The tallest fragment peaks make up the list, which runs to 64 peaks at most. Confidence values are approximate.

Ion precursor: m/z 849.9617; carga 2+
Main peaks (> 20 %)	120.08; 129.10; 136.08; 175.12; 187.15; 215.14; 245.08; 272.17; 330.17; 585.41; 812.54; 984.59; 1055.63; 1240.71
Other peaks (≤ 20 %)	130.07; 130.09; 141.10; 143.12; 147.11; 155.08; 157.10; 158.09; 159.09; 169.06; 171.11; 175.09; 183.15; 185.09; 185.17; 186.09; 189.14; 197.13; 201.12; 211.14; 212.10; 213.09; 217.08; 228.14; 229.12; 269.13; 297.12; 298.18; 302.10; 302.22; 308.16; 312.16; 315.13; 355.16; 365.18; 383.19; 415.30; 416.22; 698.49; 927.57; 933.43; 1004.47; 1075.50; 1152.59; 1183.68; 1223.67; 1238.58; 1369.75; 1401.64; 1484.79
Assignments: {"a2+": 187.15, "y9+": 984.59, "y10+": 1055.63, "y7+": 812.54, "b2+": 215.14, "y12+": 1240.71, "internal DE": 245.08, "y5+": 585.41, "b3+": 330.17, "y14+": 1484.79, "y3+": 415.30, "internal DE-CO": 217.08, "y6+": 698.49, "internal GQ": 186.09, "y2+": 302.22, "internal LG-CO": 143.12, "y11+": 1183.68, "y13+": 1369.75, "internal LD": 229.12, "internal LD-CO": 201.12, "y1+": 189.14, "internal EGQ-H2O": 297.12, "b2-H2O+": 197.13, "internal DEG": 302.10, "internal NL": 228.14, "y8+": 927.57, "internal EGQ": 315.13, "internal GQ-CO": 158.09, "b3-H2O+": 312.16, "internal LG": 171.11, "y12-NH3+": 1223.67}
Peptide matches:
  TLDEGQAGDNLGLLLR(me) - favoured
Measured neutral mass: 1697.909 Da

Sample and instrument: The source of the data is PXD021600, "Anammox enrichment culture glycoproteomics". Species listed for the study: Candidatus Kuenenia stuttgartensis and Candidatus Brocadia sapporoensis. Sample conditions: material: enrichment culture biomass. Protein cleavage by trypsin. MS instrument: Q Exactive | fragmentation: HCD.